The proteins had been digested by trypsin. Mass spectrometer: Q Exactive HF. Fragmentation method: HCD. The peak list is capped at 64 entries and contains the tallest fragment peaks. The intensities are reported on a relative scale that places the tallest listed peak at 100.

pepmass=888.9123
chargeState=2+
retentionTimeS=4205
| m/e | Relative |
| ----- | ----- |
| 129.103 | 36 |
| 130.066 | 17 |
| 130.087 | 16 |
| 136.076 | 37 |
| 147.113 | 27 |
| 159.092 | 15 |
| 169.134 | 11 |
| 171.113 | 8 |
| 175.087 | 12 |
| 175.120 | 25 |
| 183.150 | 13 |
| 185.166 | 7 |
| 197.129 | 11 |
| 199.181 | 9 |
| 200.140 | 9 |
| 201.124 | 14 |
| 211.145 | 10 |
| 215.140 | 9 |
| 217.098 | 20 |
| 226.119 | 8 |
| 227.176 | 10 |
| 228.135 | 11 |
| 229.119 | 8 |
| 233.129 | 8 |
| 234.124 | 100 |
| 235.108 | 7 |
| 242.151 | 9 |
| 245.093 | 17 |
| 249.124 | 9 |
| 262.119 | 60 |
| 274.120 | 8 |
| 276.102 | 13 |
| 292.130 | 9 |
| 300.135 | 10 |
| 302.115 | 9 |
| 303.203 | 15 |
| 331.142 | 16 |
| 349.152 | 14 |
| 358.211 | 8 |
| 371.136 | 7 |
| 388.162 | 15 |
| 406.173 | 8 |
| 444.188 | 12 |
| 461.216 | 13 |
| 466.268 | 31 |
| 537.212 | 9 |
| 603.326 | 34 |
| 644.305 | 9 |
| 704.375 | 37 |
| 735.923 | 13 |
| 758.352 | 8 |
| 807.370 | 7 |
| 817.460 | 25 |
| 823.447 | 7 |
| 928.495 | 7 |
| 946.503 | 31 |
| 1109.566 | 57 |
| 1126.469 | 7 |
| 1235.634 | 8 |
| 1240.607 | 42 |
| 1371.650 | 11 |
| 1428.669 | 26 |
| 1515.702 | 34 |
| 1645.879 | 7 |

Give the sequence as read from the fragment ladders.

The precursor, m/z 888.9123 with charge state 2+, has neutral mass 1775.810 Da.

y series | from C-terminus | start H2O + H+ (19.018):
y1 147.113: +128.095 = K
y ion 303.203: +156.090 = a gap that fits R, or G + V (order open)
y ion 466.268: +163.065 = Y
y ion 603.326: +137.058 = H
y ion 704.375: +101.049 = T
y ion 817.460: +113.085 = L/I
y ion 946.503: +129.043 = E
y ion 1109.566: +163.063 = Y
y ion 1240.607: +131.041 = M
y ion 1371.650: +131.043 = M
y ion 1428.669: +57.019 = G
y ion 1515.702: +87.033 = S
How far from the last y ion to MH+? 261.12 = a gap that fits F + N (order open)

Take a proton (1.007) as the start and read the b series from the N-terminus:
b2 262.119: +261.112 = a gap that fits F + N (order open)
b3 349.152: +87.033 = S
b4 406.173: +57.021 = G
b5 537.212: +131.039 = M

Result: (261.112 Da)SGMMYELTHY(156.090 Da)K, incomplete where a mass is shown. I and L are not distinguished.

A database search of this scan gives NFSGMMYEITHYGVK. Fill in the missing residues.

261.112: NF, 261.111 by calculation
156.090: GV, 156.090 by calculation
Its calculated mass is 1775.801 Da, and the precursor gives 1775.810.

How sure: 0.99
Fragment matches:
129.10	y1-H2O
130.09	y1-NH3
136.08	imm. Y
147.11	y1
197.13	internal IT-H2O
215.14	internal IT
217.10	internal FS-H2O
234.12	a2
235.11	internal FS
245.09	b2-NH3
262.12	b2
274.12	internal FSG-H2O
276.10	internal SGM
292.13	internal FSG
303.20	y3
331.14	b3-H2O
349.15	b3
388.16	b4-H2O
406.17	b4
466.27	y4
537.21	b5
603.33	y5
704.38	y6
758.35	y13++
817.46	y7
928.50	y8-H2O
946.50	y8
1109.57	y9
1240.61	y10
1371.65	y11
1428.67	y12
1515.70	y13